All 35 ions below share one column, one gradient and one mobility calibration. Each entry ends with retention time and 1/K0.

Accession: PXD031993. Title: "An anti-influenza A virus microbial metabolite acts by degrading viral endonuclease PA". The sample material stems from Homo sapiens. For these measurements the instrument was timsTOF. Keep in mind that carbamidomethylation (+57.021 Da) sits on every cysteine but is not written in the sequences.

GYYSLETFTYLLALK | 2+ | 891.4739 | 88.7 min | 1.127
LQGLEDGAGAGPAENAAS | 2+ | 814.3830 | 31.9 min | 1.060
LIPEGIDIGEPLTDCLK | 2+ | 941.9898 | 73.9 min | 1.162
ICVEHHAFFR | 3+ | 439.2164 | 23.2 min | 0.791
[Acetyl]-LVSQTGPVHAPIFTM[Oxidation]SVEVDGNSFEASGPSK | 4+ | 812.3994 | 50.3 min | 1.032
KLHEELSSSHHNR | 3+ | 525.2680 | 6.5 min | 0.832
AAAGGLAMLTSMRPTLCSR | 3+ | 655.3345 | 60.6 min | 0.922
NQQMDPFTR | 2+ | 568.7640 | 28.5 min | 0.890
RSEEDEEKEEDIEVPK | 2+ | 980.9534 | 16.1 min | 1.137
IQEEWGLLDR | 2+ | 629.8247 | 52.9 min | 0.940
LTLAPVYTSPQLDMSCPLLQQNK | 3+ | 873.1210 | 76.8 min | 0.991
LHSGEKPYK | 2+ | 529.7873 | 6.5 min | 0.881
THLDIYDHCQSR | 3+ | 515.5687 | 13.8 min | 0.810
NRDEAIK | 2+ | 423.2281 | 3.2 min | 0.798
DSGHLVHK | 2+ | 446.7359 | 3.7 min | 0.783
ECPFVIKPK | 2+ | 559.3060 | 25.7 min | 0.917
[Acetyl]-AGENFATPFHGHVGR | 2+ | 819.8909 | 37.2 min | 1.065
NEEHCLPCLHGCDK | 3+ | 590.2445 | 15.0 min | 0.830
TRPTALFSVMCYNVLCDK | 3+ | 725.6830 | 69.7 min | 0.896
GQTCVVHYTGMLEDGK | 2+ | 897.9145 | 33.7 min | 1.129
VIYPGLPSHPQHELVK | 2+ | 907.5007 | 33.1 min | 1.142
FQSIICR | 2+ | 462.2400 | 28.9 min | 0.818
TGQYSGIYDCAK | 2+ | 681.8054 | 21.8 min | 0.975
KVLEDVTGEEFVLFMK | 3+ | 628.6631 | 72.5 min | 0.880
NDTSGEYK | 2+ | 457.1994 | 6.9 min | 0.788
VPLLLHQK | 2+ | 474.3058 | 24.4 min | 0.858
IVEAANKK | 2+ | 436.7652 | 4.3 min | 0.804
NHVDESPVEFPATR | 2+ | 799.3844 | 30.0 min | 1.040
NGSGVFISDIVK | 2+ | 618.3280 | 64.9 min | 0.928
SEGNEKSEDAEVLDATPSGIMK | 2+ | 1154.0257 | 40.2 min | 1.245
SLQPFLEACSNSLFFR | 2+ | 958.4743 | 79.9 min | 1.170
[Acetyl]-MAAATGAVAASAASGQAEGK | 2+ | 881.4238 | 31.2 min | 1.103
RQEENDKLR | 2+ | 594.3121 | 3.9 min | 0.893
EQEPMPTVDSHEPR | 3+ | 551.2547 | 18.1 min | 0.873
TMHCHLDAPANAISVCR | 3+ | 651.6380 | 25.8 min | 0.872